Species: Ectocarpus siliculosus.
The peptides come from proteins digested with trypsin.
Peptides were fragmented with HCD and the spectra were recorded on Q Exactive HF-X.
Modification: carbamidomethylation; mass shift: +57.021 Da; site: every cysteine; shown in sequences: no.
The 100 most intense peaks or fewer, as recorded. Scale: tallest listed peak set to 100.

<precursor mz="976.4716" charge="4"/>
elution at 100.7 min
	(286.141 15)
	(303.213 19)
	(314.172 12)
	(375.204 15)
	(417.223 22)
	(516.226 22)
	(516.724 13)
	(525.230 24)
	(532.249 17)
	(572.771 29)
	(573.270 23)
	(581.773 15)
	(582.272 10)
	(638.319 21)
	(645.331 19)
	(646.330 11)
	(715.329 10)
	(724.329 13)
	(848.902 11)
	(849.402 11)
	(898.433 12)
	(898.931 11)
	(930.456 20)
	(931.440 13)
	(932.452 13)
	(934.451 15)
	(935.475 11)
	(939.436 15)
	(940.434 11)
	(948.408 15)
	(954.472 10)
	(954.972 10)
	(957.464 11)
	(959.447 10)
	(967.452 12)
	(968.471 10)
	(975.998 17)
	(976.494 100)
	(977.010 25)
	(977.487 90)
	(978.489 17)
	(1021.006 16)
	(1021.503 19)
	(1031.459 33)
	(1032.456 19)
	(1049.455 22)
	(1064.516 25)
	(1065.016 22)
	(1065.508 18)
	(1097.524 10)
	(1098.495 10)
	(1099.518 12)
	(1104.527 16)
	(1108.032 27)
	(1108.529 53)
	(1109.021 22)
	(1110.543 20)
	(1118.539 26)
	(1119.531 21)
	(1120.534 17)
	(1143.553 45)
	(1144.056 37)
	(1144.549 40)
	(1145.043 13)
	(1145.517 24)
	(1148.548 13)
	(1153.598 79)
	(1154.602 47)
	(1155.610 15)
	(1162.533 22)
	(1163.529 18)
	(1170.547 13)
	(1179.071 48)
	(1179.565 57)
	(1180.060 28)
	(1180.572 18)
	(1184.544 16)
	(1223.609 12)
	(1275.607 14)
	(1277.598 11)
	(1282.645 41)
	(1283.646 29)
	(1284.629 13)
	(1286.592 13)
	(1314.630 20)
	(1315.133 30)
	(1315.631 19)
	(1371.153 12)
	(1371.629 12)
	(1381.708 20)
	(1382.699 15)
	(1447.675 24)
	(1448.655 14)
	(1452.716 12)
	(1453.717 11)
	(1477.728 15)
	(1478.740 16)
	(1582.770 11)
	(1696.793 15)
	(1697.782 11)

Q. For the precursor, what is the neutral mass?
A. 3901.857 Da, obtained as 4 × (m/z − 1.00728).

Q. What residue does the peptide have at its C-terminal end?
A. R (arginine).

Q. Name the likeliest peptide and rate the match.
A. QGSLTDM[Oxidation]AQTLLGDVAASSSSAVDEAVEPAYFLGSDKR
ID confidence: very high
Lower-ranked matches: nothing close

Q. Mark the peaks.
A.
303.213	y2 +KR
1153.598	y10
1282.645	y11 +E
1381.708	y12 +V
1696.793	y15 +DEA
848.902	y15 2+
898.433	y16 2+ +V
1021.006	y19 2+ +SSA
1064.516	y20 2+ +S
1108.032	y21 2+ +S
1143.553	y22 2+ +A
1179.071	y23 2+ +A
1314.630	y26 2+ +GDV
1371.153	y27 2+ +L
948.408	b9
1049.455	b10 +T
1162.533	b11 +L
1275.607	b12 +L
1447.675	b14 +GD
968.471	y8-NH3
1099.518	y21-NH3 2+
1170.547	y23-NH3 2+
1277.598	y25-NH3 2+
1031.459	b10-H2O
1145.517	b11-NH3
286.141	LGD internal
849.402	y15 2+ isotope
898.931	y16 2+ isotope
1021.503	y19 2+ isotope
1032.456	b10-H2O isotope
1065.016	y20 2+ isotope
1108.529	y21 2+ isotope
1109.021	y21 2+ 2nd isotope
1144.056	y22 2+ isotope
1144.549	y22 2+ 2nd isotope
1145.043	y22 2+ 3rd isotope
1154.602	y10 isotope
1155.610	y10 2nd isotope
1163.529	b11 isotope
1179.565	y23 2+ isotope
1180.060	y23 2+ 2nd isotope
1180.572	y23 2+ 3rd isotope
1283.646	y11 isotope
1315.133	y26 2+ isotope
1315.631	y26 2+ 2nd isotope
1382.699	y12 isotope

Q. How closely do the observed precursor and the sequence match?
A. The calculated m/z equals 976.4705; accordingly, the error equals +1.2 ppm.

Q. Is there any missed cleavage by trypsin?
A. 1, C-terminal to K37.

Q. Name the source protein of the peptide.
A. Mitochondrial Processing Peptidase beta subunit (MPP, D8LCM5), residues 240 to 277.